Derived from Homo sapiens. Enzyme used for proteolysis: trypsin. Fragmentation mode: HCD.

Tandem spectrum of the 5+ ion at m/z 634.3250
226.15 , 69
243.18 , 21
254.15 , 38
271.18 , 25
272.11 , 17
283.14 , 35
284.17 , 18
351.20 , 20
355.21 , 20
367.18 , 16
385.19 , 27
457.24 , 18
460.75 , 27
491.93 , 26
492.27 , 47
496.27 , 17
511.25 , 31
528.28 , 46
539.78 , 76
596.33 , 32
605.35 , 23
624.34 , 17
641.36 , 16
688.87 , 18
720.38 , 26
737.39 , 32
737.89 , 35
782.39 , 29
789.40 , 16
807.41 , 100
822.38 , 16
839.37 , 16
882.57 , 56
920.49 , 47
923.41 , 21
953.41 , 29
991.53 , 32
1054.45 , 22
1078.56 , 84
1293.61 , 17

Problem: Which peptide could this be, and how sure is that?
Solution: (carb)-KVADALTNAVAHVDDMPNALSALSDLHAHK (0.99)

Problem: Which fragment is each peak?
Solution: 284.17 -> y(2); 355.21 -> y(3); 492.27 -> y(4); 605.35 -> y(5); 720.38 -> y(6); 807.41 -> y(7); 920.49 -> y(8); 460.75 -> y(8)^2+; 991.53 -> y(9); 496.27 -> y(9)^2+; 1078.56 -> y(10); 539.78 -> y(10)^2+; 596.33 -> y(11)^2+; 688.87 -> y(13)^2+; 737.39 -> y(14)^2+; 491.93 -> y(14)^3+; 271.18 -> b(2); 457.24 -> b(4); 528.28 -> b(5); 641.36 -> b(6); 782.39 -> b(15)^2+; 789.40 -> y(7)-H2O; 254.15 -> b(2)-NH3; 511.25 -> b(5)-NH3; 624.34 -> b(6)-NH3; 243.18 -> a(2); 283.14 -> internal PNA; 737.89 -> y(14)^2+ iso1

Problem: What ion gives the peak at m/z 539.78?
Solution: The ion y(10)^2+ accounts for m/z 539.78: the last 10 residues (SALSDLHAHK), charge 2+.

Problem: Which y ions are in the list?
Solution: y2, y3, y4, y5, y6, y7, y8, y9, y10, y11, y13 and y14.

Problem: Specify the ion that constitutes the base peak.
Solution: The ion y(7) gives the peak at m/z 807.41; it corresponds to the last 7 residues (SDLHAHK), charge 1+.